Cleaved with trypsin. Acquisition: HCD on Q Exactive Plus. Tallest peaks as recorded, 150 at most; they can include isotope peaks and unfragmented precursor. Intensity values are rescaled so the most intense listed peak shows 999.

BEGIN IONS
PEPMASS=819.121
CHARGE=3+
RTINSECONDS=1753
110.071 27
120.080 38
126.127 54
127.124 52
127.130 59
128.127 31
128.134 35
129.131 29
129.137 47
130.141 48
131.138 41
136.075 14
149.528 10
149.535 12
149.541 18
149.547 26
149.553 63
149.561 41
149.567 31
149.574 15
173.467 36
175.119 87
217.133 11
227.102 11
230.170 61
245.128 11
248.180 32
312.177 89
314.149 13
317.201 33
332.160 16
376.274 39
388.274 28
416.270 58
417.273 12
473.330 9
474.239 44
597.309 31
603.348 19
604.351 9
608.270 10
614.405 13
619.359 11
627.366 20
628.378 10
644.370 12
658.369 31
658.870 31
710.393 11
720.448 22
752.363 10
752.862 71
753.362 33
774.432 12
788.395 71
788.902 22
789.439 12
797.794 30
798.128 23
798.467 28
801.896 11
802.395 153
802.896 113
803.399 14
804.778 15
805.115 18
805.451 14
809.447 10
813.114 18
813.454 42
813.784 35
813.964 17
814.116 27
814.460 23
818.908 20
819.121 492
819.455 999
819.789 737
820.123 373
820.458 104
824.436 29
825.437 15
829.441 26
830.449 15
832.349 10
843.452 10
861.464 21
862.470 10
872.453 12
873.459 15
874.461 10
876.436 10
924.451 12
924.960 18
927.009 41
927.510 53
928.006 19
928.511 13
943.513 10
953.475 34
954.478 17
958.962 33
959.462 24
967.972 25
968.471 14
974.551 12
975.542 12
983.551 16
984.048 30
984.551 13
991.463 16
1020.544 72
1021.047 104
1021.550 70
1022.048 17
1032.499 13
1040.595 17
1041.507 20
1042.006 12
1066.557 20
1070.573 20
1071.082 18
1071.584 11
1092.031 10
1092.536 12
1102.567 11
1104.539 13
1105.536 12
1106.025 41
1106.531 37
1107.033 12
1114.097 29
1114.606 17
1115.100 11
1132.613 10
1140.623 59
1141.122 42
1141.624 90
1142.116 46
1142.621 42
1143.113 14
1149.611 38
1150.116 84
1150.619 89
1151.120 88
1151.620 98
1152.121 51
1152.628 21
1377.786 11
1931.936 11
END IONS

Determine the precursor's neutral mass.
2454.341 Da, where the mass equals 3 times (m/z − 1.00728).

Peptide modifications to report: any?
Yes. The peptide carries the following: a TMT 6/10/11-plex tag on the N-terminus.

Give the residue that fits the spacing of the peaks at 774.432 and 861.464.
Delta = 87.032; match: serine (S) (residue mass 87.032).

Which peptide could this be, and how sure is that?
{"[TMT6plex]-SVPNFSLQGRPTLPELLSDR": 0.99}

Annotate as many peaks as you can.
120.080: imm. F, 126.127: tag reporter, 127.124: tag reporter, 127.130: tag reporter, 128.127: tag reporter, 128.134: tag reporter, 129.131: tag reporter, 129.137: tag reporter, 130.141: tag reporter, 131.138: tag reporter, 175.119: y1, 230.170: whole tag, 317.201: b1, 388.274: a2, 416.270: b2, 417.273: b2 M+1, 603.348: y5, 604.351: y5 M+1, 627.366: b4, 658.369: b10^2+, 658.870: b10^2+ M+1, 774.432: b5, 789.439: y14-NH3^2+, 813.114: prec-H2O^3+, 813.454: prec-H2O^3+ M+1, 813.784: prec-H2O^3+ M+2, 814.116: prec-H2O^3+ M+3, 819.121: prec^3+, 819.455: prec^3+ M+1, 819.789: prec^3+ M+2, 820.123: prec^3+ M+3, 829.441: y7, 830.449: y7 M+1, 843.452: b6-H2O, 861.464: b6, 862.470: b6 M+1, 927.009: b15^2+, 927.510: b15^2+ M+1, 928.006: b15^2+ M+2, 928.511: b15^2+ M+3, 974.551: b7, 983.551: b16^2+, 984.048: b16^2+ M+1, 984.551: b16^2+ M+2, 1020.544: y18^2+, 1021.047: y18^2+ M+1, 1021.550: y18^2+ M+2, 1022.048: y18^2+ M+3, 1132.613: b19-NH3^2+, 1140.623: y10, 1141.624: b9-H2O, 1142.621: b9-H2O M+1

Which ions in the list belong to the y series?
y1, y5, y7, y10 and y18.

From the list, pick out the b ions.
b1, b2, b4, b5, b6, b7, b10, b15 and b16.

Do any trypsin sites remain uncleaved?
No, none.